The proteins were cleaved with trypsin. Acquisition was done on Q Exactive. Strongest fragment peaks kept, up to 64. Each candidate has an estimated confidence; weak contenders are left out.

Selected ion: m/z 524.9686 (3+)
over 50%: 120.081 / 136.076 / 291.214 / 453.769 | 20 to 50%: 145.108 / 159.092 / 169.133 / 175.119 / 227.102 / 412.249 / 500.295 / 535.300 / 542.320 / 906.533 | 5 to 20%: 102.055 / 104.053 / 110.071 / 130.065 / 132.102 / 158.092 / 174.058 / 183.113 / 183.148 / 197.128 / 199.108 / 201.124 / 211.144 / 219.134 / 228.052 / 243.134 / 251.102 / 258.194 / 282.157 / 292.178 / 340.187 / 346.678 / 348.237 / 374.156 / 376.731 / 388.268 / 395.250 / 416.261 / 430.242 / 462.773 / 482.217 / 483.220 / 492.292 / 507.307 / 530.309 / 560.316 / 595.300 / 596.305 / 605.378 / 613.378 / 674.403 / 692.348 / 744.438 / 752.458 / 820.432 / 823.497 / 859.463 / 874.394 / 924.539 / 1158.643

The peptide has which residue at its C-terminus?
Serine [S].

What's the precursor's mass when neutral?
First m/z − 1.00728, then × 3: 1571.884 Da.

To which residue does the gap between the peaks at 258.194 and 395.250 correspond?
The difference is 137.056, which corresponds to histidine (H), residue mass 137.059.

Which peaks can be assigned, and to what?
219.134	y2 +IS
258.194	b1 +(itraq4)-I
395.250	b2 +H
542.320	b3 +F
752.458	b5 +PL
376.731	b5^2
823.497	b6 +A
412.249	b6^2
924.539	b7 +T
462.773	b7^2
1158.643	b9 +YA
201.124	y2-H2O
906.533	b7-H2O
453.769	b7-H2O^2
535.300	b8-H2O^2
169.133	int PV-CO
183.148	int PL-CO
197.128	int PV
211.144	int PL
110.071	Imm-H
120.081	Imm-F
136.076	Imm-Y
145.108	intact tag

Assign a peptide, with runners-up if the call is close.
- (itraq4)-IHFPLATYAPVIS [99%]